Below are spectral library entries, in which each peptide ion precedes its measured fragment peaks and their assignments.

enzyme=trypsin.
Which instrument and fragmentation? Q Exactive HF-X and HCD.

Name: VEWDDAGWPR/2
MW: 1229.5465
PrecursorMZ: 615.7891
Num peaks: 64
102.057 12 imm E
111.380 5
120.082 42
129.104 23
130.067 10
130.088 6
136.077 22
147.114 12
159.094 67 imm W
170.062 7
173.131 4
175.122 11 y1
177.105 6
183.079 5
183.115 6
185.167 8
186.127 5
187.147 5
199.146 13
200.105 7
201.126 83 a2
205.067 6
213.163 5
215.143 4
229.121 48 b2
235.112 6
255.149 11 y2-NH3
262.144 6
272.175 48 y2
283.147 10
285.091 8
298.123 6
300.929 10
302.117 5 int WD
309.185 10
315.134 7
319.166 22
377.198 10
400.119 5
417.145 7 int WDD
418.234 43
458.256 8 y3
485.292 6
493.215 11 y8-NH3++
515.278 33 y4
528.183 6
533.288 5
586.317 43 y5
589.282 12
590.301 13
701.345 45 y6
703.394 7
704.396 7
803.419 9
816.370 52 y7
916.506 5
917.524 5
918.533 8
992.511 5
1002.453 100 y8
1017.583 6
1031.518 9
1113.500 5
1131.502 13 y9
Posterior probability: 0.99